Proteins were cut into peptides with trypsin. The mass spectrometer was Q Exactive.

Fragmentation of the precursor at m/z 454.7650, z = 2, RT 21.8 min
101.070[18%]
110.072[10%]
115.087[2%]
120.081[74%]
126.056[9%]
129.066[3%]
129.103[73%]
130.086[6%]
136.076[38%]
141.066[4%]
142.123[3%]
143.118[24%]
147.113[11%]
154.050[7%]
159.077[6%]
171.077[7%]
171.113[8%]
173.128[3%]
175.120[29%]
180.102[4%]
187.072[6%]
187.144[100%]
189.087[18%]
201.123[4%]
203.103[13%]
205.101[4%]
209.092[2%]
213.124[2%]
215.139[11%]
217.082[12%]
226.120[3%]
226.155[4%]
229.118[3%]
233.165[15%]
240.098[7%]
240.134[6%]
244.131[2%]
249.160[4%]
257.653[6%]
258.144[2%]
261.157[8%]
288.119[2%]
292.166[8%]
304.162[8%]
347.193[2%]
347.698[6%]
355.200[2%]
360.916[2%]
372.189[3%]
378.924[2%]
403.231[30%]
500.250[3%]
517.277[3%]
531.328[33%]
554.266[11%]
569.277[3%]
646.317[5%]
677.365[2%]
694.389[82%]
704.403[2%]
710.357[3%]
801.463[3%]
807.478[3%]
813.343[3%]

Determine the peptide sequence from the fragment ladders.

For precursor m/z 454.7650 and charge 2+: neutral mass 907.515 Da.

y ions, from the C-terminus, starting at water plus a proton (19.018):
y1 175.120: +156.102 = R
y2 304.162: +129.042 = E
y3 403.231: +99.069 = V
y4 531.328: +128.097 = K
y5 694.389: +163.061 = Y
y6 807.478: +113.089 = L/I
MH+ exceeds the last y ion by 101.04, corresponding to T

The peptide matched here is TLYKVER; its mass is calculated as 907.513 Da. These steps cannot tell L from I.

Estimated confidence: 99%
Matched peaks: Y immonium (136.076) | y1 (175.120) | a2 (187.144) | int. VE-CO (201.123) | b2 (215.139) | int. VE (229.118) | y4-NH3^2+ (257.653) | int. YK (292.166) | y2 (304.162) | y5^2+ (347.698) | y3 (403.231) | y4 (531.328) | y5-NH3 (677.365) | y5 (694.389) | y6 (807.478)